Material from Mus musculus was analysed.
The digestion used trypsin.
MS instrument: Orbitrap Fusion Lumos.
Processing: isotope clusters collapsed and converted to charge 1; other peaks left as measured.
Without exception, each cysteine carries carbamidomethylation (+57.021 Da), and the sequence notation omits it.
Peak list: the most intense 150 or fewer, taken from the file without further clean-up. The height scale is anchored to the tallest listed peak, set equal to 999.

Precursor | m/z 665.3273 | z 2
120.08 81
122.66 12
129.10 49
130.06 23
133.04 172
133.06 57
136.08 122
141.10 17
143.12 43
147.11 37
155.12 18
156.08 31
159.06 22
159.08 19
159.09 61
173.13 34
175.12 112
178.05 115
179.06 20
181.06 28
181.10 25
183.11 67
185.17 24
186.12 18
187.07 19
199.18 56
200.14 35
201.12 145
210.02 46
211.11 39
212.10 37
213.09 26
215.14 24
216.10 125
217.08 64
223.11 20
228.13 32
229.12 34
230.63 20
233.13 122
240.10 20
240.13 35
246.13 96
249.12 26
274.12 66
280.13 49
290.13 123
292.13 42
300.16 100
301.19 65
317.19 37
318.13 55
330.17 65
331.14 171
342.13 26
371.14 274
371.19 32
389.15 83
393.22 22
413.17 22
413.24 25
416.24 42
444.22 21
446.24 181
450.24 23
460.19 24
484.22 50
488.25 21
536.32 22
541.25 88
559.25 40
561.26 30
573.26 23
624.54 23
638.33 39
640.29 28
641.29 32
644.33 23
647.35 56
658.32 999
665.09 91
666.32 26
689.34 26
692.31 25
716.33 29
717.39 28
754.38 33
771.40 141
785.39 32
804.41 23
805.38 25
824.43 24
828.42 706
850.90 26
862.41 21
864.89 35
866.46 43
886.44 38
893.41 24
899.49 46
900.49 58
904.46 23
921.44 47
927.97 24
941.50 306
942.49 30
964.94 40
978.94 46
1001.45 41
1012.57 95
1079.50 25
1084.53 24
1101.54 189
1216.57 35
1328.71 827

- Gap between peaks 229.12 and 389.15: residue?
  The peaks are 160.03 apart, matching cysteine (C) with carbamidomethylation with residue mass 160.03.

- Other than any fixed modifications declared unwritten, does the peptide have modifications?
  No modification to report.

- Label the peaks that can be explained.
  175.12 [y_1 +R]; 317.19 [y_3 +AA]; 446.24 [y_4 +E]; 561.26 [y_5 +D]; 658.32 [y_6 +P]; 771.40 [y_7 +I]; 828.42 [y_8 +G]; 941.50 [y_9 +L]; 1101.54 [y_10 +C]; 229.12 [b_2 +EV]; 389.15 [b_3 +C]; 559.25 [b_5 +LG]; 641.29 [y_6-NH3]; 754.38 [y_7-NH3]; 211.11 [b_2-H2O]; 371.14 [b_3-H2O]; 484.22 [b_4-H2O]; 541.25 [b_5-H2O]; 201.12 [a_2]; 213.09 [internal PD]; 246.13 [internal CL-CO]; 274.12 [internal CL]; 331.14 [internal CLG]; 342.13 [internal PDE]; 133.04 [imm. C(cam)]

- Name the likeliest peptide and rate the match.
  EVCLGIPDEAAR
Conf.: firm